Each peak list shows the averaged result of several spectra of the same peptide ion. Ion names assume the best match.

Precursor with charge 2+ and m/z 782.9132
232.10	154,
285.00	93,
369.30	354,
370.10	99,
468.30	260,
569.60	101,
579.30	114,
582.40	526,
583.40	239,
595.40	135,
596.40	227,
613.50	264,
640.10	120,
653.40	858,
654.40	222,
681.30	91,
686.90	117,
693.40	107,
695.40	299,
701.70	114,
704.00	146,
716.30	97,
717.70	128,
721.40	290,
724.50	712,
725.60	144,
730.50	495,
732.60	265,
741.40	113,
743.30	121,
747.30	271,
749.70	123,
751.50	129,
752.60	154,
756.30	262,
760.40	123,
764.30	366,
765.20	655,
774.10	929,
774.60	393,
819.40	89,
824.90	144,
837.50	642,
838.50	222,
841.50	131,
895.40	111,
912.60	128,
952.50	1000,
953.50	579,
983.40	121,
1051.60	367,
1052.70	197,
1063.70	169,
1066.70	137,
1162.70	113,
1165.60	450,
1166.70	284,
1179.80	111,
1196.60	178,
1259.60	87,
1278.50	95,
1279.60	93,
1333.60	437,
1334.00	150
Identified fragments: 232.10 -> y2+, 369.30 -> y3+, 370.10 -> y3+ 13C, 468.30 -> y4+, 582.40 -> y5+, 583.40 -> y5+ 13C, 595.40 -> b6-H2O+, 596.40 -> b6-NH3+, 613.50 -> b6+, 640.10 -> y12++, 653.40 -> y6+, 654.40 -> y6+ 13C, 704.00 -> y13++, 724.50 -> y7+, 725.60 -> y7+ 13C, 774.10 -> precursor-H2O++, 837.50 -> y8+, 838.50 -> y8+ 13C, 841.50 -> b8+, 895.40 -> b9-NH3+, 912.60 -> b9+, 952.50 -> y9+, 953.50 -> y9+ 13C, 983.40 -> b10+, 1051.60 -> y10+, 1052.70 -> y10+ 13C, 1165.60 -> y11+, 1166.70 -> y11+ 13C, 1196.60 -> b12+, 1333.60 -> b13+
What it could be:
1) ASQLNVDLAANVHGR (99%)
Mods: none
Monoisotopic mass: 1563.8118 Da
Bonds covered: 12 of 14
Protein: rRNA biogenesis protein rrp5 (rrp5, O74835)
Position in protein: 878-892
Order not shown by the fragments: A1-S2, G14-R15

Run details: The material is from Schizosaccharomyces pombe. Frag. method: CID. Low-resolution MS/MS; allow 0.5 m/z on fragment masses.